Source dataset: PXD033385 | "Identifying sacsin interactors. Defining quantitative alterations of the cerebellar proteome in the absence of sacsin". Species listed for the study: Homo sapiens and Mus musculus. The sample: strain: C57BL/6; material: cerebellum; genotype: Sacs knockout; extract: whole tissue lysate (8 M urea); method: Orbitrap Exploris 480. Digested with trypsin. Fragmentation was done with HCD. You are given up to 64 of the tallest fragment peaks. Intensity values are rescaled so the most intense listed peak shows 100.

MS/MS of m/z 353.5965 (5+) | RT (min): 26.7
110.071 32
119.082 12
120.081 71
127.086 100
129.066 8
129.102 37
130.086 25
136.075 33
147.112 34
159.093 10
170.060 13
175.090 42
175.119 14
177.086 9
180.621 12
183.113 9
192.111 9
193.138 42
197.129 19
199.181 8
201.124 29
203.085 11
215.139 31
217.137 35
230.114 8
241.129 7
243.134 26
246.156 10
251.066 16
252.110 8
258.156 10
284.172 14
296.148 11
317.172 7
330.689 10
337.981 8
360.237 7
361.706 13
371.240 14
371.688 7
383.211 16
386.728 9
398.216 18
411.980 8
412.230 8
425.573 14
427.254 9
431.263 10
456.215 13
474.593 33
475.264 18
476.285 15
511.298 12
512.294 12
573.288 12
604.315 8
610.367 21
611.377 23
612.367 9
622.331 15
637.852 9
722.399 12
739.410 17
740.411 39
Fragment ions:
* 147.112 = y1 +K
* 360.237 = y3 +GR
* 180.621 = y3++
* 475.264 = y4 +D
* 159.093 = y4+++
* 622.331 = y5 +F
* 637.852 = y11++
* 425.573 = y11+++
* 474.593 = y12+++ +F
* 512.294 = y13+++ +I
* 230.114 = b2 +TQ
* 129.102 = y1-H2O
* 130.086 = y1-NH3
* 604.315 = y5-H2O
* 120.081 = immonium F
Best match: TQIFGDRKPVFDGRK, probability 0.99
Mods: none
Formula: C79H126N24O22
Monoisotopic mass: 1762.9479 Da
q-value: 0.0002
Residues whose order the peaks leave open: T1-Q2, G5-V10, G13-R14
Apparently also in the isolation window: AMIEVINHK, 3+, precursor 352.20. Ions: b2 203.085, y2 284.172, y3 398.216, y4 511.298, y5 610.367, y6 739.410